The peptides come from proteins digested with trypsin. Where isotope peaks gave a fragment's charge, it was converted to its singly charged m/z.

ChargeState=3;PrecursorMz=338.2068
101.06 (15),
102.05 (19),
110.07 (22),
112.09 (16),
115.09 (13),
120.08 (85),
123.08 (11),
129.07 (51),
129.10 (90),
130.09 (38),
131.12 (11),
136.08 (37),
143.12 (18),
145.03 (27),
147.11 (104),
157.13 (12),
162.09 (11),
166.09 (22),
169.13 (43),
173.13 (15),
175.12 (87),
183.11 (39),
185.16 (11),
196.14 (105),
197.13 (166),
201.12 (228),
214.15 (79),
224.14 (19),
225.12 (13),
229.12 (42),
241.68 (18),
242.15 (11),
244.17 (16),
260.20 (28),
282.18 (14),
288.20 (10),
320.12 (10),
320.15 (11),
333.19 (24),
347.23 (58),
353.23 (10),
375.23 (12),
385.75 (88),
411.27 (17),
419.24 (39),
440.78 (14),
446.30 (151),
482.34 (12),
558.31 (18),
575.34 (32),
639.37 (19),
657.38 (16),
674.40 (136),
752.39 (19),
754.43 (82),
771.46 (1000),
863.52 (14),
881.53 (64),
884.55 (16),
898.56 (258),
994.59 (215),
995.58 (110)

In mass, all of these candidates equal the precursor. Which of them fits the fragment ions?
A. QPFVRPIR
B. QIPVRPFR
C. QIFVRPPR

QIPVRPFR, choice B.

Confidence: very strong, 99%
Identified fragments: imm R-NH3 at 112.09, imm F at 120.08, internal PV-CO at 169.13, y1 at 175.12, internal PV at 197.13, a2 at 214.15, b2-H2O at 224.14, b2-NH3 at 225.12, b2 at 242.15, internal PVR at 353.23, y3 at 419.24, y4-NH3 at 558.31, y4 at 575.34, y5-NH3 at 657.38, y5 at 674.40, y6-NH3 at 754.43, y6 at 771.46, y7 at 884.55